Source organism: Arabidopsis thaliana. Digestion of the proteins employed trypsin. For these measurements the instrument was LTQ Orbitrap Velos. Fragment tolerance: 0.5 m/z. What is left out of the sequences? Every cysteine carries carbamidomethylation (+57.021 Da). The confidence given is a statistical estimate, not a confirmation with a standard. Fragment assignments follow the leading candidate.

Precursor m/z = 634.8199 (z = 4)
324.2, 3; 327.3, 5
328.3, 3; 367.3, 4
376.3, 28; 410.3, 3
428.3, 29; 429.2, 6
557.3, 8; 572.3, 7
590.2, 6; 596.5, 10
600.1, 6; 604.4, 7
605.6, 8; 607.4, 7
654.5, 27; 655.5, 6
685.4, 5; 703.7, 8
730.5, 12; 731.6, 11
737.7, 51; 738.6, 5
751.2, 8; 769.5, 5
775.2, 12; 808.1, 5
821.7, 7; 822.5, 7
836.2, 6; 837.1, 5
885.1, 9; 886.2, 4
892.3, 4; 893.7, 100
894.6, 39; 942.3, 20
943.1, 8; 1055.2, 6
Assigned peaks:
428.3,y4
557.3,y5 +E
654.5,y6 +P
751.2,y7 +P
376.3,y7++
737.7,y21+++
775.2,y22+++ +L
327.3,b4
836.2,b17++
893.7,b18++ +D
942.3,b19++ +P
1055.2,b21++ +PE
410.3,y4-H2O
429.2,y4 iso1
655.5,y6 iso1
Proposed peptides:
1. GGVLPLDHGPN[Deamidated]GHTIGFDPPEPVGR, uncertain
Measured neutral mass: 2535.250 Da